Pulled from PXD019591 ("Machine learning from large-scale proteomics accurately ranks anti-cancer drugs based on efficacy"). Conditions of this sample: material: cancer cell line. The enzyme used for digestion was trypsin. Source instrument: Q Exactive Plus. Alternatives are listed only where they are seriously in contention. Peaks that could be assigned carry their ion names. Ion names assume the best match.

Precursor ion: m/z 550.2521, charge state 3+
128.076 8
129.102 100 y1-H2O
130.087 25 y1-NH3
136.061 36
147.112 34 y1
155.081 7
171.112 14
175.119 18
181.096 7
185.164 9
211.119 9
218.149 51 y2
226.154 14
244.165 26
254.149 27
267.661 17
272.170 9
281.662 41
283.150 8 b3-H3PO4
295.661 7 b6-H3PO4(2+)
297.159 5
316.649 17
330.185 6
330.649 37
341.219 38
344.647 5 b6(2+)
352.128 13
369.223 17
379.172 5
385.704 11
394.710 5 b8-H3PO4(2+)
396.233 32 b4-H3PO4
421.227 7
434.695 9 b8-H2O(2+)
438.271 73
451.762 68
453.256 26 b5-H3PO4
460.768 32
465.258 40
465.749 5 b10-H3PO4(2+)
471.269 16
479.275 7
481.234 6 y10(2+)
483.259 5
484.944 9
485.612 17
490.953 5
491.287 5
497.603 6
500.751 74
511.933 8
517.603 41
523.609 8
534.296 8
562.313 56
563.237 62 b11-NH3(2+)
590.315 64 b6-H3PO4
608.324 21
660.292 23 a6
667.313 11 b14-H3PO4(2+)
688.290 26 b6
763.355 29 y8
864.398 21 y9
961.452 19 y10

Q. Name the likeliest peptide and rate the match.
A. RGS(+79.97)LGHPTAANSSDAK
Confidence in the match: 0.99